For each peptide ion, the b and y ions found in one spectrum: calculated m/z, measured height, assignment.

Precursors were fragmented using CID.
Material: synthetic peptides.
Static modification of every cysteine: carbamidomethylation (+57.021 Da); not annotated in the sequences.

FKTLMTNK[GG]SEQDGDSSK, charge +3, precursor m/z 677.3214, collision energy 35
234.145 ... 3 <y2>
276.171 ... 25 <b2>
311.175 ... 1 <b5²⁺>
321.177 ... 16 <y3>
368.659 ... 2 <y7²⁺>
377.218 ... 6 <b3>
418.720 ... 1 <b7²⁺>
436.204 ... 3 <y4>
476.696 ... 2 <y9²⁺>
490.302 ... 13 <b4>
493.225 ... 24 <y5>
539.789 ... 9 <b8²⁺>
583.305 ... 12 <b9²⁺>
597.765 ... 12 <y10²⁺>
608.252 ... 28 <y6>
621.343 ... 29 <b5>
647.827 ... 21 <b10²⁺>
654.787 ... 17 <y11²⁺>
705.311 ... 39 <y12²⁺>
711.856 ... 9 <b11²⁺>
722.391 ... 11 <b6>
736.311 ... 21 <y7>
769.369 ... 12 <b12²⁺>
770.831 ... 42 <y13²⁺>
797.880 ... 2 <b13²⁺>
827.373 ... 34 <y14²⁺>
836.433 ... 7 <b7>
855.394 ... 15 <b14²⁺>
865.353 ... 48 <y8>
877.897 ... 100 <y15²⁺>
898.910 ... 5 <b15²⁺>
942.426 ... 11 <b16²⁺>
952.385 ... 43 <y9>
1078.571 ... 3 <b8>
1165.603 ... 2 <b9>
1194.523 ... 4 <y10>
1294.646 ... 1 <b10>
1308.566 ... 2 <y11>
1409.614 ... 2 <y12>

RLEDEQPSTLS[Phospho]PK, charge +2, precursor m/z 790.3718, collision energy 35
244.166 ... 15 <y2>
270.192 ... 6 <b2>
356.667 ... 4 <y6²⁺>
386.185 ... 10 <b6²⁺>
399.235 ... 15 <b3>
405.194 ... 4 <y7²⁺>
411.164 ... 16 <y3>
434.712 ... 2 <b7²⁺>
469.223 ... 4 <y8²⁺>
514.262 ... 100 <b4>
524.248 ... 4 <y4>
533.744 ... 2 <y9²⁺>
585.293 ... 7 <b10²⁺>
591.258 ... 4 <y10²⁺>
625.296 ... 8 <y5>
643.305 ... 42 <b5>
655.779 ... 2 <y11²⁺>
668.793 ... 5 <b11²⁺>
712.328 ... 14 <y6>
717.319 ... 14 <b12²⁺>
771.363 ... 79 <b6>
809.380 ... 37 <y7>
868.416 ... 8 <b7>
937.439 ... 4 <y8>
955.448 ... 7 <b8>
1056.496 ... 7 <b9>
1066.482 ... 13 <y9>
1169.580 ... 34 <b10>
1181.509 ... 8 <y10>
1336.578 ... 2 <b11>
1423.635 ... 1 <y12>

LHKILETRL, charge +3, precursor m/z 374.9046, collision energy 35
246.668 ... 4 <b4²⁺>
251.150 ... 19 <b2>
288.203 ... 4 <y2>
303.210 ... 10 <b5²⁺>
316.192 ... 5 <y5²⁺>
367.732 ... 3 <b6²⁺>
379.245 ... 3 <b3>
389.251 ... 22 <y3>
436.782 ... 53 <y7²⁺>
492.329 ... 6 <b4>
496.306 ... 11 <b8²⁺>
505.311 ... 100 <y8²⁺>
518.293 ... 27 <y4>
631.377 ... 8 <y5>
744.461 ... 8 <y6>